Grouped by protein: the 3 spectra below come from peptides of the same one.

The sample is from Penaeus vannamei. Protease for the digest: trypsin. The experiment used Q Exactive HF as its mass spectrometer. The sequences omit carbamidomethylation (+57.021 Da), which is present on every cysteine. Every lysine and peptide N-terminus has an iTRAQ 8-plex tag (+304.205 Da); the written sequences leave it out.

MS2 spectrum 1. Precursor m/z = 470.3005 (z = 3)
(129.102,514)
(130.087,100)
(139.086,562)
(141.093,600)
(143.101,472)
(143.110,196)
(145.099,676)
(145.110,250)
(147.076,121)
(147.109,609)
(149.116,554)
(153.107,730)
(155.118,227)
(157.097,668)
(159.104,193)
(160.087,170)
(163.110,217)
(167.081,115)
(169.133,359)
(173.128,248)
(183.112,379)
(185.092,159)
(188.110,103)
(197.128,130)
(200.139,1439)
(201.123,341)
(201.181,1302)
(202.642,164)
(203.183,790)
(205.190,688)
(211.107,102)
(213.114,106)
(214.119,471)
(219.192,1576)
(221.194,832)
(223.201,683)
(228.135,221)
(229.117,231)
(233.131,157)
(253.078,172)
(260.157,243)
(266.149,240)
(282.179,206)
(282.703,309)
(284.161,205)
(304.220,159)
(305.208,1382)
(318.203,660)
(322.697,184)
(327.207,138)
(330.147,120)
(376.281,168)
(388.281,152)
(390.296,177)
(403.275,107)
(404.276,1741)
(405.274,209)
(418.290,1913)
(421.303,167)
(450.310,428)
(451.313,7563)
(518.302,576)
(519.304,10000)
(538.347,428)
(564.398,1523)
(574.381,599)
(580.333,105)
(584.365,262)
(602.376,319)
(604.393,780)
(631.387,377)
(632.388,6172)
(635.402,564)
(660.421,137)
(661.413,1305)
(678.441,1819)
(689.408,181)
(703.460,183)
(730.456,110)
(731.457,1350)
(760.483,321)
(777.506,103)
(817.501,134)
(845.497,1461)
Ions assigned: b2 519.304, y1 451.313, b3 632.388, y3 678.441, b1 404.276, y2 564.398, b5 845.497, NL-28 internal 200.139, tag ion 305.208, b4 731.457, y3-17 661.413, a3 604.393, VN internal 214.119, DL-28 internal 201.123, y4-17 760.483, y2^2 282.703, DL internal 229.117, NL internal 228.135, a4 703.460, a1 376.281, a5 817.501, y4 777.506
Sequences that fit:
#1 VDLVNLK: confident

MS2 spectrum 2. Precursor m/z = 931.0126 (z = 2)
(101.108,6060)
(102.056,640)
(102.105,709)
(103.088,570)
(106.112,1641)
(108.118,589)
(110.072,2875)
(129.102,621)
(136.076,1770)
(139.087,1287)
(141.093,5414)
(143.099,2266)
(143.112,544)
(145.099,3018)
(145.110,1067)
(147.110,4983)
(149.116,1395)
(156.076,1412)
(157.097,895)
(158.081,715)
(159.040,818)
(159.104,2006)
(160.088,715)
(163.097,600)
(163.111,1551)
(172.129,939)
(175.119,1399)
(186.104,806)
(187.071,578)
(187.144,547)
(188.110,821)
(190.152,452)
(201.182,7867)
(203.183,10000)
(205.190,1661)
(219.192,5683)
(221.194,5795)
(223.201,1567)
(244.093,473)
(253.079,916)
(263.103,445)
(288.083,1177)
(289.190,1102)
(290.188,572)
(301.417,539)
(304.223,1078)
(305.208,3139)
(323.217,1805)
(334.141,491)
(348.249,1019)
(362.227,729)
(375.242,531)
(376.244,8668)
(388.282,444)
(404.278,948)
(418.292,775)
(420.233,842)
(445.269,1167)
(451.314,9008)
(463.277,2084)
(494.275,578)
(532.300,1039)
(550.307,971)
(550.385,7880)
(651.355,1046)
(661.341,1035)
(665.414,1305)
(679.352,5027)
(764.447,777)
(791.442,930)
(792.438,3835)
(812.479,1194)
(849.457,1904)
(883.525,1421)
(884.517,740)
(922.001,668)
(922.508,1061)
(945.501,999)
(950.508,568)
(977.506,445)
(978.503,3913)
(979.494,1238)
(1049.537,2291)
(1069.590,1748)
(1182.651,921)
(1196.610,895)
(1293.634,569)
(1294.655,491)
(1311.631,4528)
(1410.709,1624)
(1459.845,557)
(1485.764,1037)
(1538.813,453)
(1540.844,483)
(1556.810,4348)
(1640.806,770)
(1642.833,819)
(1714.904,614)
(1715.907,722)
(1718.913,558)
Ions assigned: y1 451.314, b1 376.244, y2 550.385, b4 679.352, b10 1311.631, b7 978.503, b5 792.438, b8 1049.537, b2 463.277, b6 849.457, y7 1069.590, b11 1410.709, y5 883.525, y3 665.414, y4 812.479, b2-18 445.269, precursor-17^2 922.508, a4 651.355, b3-18 532.300, y11 1485.764, b4-18 661.341, a1 348.249, b3 550.307, y8 1182.651, b9 1196.610, a5 764.447, precursor-18^2 922.001, imm E 102.056, b10-18 1293.634, a7 950.508, AFD internal 334.141
Sequences that fit:
#1 ASSELGEAFDVK: confident

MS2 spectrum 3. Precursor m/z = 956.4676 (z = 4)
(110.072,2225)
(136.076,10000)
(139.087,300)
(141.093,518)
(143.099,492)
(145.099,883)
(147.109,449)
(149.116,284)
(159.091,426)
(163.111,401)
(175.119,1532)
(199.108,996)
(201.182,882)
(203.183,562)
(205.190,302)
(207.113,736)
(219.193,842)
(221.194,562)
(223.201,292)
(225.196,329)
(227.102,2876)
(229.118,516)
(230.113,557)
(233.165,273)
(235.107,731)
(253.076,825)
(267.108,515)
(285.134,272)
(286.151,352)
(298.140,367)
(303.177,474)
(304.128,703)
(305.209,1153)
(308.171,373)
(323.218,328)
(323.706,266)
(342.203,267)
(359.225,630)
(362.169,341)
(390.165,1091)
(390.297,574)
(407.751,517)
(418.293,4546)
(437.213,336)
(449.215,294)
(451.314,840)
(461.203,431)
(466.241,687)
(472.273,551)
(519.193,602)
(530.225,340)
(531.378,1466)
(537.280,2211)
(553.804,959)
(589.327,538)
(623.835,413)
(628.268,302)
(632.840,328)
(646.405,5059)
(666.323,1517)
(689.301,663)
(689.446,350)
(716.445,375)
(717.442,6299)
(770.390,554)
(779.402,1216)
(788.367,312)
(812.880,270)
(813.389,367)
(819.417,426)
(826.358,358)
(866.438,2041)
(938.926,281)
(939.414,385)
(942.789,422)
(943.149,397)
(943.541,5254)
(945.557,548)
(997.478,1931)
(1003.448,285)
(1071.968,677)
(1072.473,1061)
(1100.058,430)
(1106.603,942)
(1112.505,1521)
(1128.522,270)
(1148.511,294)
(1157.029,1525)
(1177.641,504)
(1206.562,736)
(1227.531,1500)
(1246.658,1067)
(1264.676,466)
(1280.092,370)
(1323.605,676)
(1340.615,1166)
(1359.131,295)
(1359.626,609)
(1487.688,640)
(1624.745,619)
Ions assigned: imm Y 136.076, b4 717.442, b6 943.541, b3 646.405, b1 418.293, PE internal 227.102, imm H 110.072, y4 537.280, y7 866.438, y8 997.478, y1 175.119, y19^2 1157.029, y9 1112.505, y5 666.323, y10 1227.531, b2 531.378, y6 779.402, y11 1340.615, PEY internal 390.165, b9-18 1246.658, y17^2 13C 1072.473, PE-28 internal 199.108, b7 1106.603, YA-28 internal 207.113, y20^2 1206.562, YA internal 235.107, y3 466.241, y17^2 1071.968, y22^2 1323.605, y12 1487.688, y13 1624.745, y23^2 13C 1359.626, HEHD internal 519.193, a1 390.297, LD internal 229.118, HE internal 267.108, b8 1177.641, y2 303.177, b9 1264.676, APEY internal 461.203, b17^2 1100.058, b22^3 942.789, GIH internal 308.171, y21^2 1280.092, APE internal 298.140, y13^2 13C 813.389, y2-17 286.151, a4 689.446, GIHE internal 437.213, y23^2 1359.131, y3-17 449.215, y19-17^2 1148.511, y16^2 1003.448, y15^2 938.926, HF internal 285.134, y13^2 812.880, y18^2 1128.522
Sequences that fit:
#1 ILDAPEYASFVGIHEHDHFLDDMSLEAYQR: confident

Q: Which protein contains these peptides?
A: DUF885 domain-containing protein (C7M84_006195, A0A423TFI1).

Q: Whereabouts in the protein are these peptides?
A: ILDAPEYASFVGIHEHDHFLDDMSLEAYQR (39-68), VDLVNLK (91-97), ASSELGEAFDVK (600-611).

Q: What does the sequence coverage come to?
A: Out of 641 residues, 49; that is 8%.